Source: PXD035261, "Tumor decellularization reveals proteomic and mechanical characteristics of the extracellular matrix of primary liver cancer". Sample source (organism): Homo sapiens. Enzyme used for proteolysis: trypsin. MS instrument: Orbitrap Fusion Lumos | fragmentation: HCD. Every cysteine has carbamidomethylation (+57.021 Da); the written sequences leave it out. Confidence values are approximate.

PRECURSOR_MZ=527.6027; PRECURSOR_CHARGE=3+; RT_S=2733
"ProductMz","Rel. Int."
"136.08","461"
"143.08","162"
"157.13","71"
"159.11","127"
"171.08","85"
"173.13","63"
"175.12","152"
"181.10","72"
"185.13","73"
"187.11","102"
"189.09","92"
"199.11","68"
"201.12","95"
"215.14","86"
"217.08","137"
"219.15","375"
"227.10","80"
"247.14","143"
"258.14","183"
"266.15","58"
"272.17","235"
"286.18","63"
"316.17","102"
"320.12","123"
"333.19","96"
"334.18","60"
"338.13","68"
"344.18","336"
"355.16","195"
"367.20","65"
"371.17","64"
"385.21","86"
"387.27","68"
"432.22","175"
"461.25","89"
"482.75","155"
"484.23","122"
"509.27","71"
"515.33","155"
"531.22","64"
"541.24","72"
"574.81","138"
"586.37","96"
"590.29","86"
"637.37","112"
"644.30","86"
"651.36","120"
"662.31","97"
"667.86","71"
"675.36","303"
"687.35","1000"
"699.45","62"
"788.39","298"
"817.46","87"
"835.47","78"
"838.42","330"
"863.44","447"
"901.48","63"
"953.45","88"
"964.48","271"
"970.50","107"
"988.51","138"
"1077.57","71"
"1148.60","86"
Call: AASSYLSLTPEQWK
P(correct): 0.99
Formula: C72H109N17O23
Share of listed intensity explained: 37%
Backbone bonds with an ion: 8 of 13
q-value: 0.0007
Precursor neutral mass: 1579.786 Da
Specificity: one end was not made by the enzyme
Stretches of unproven order: S3-L6, W13-K14
Annotation: imm. Y (136.08); b2 (143.08); y2-17 (316.17); SSY-18 internal (320.12); y2 (333.19); SSY internal (338.13); y5^2 (344.18); PEQ internal (355.16); y3 (461.25); PEQW internal (541.24); y4 (590.29); b7-18 (662.31); y5 (687.35); y6 (788.39); y7 (901.48); y8-18 (970.50); y8 (988.51)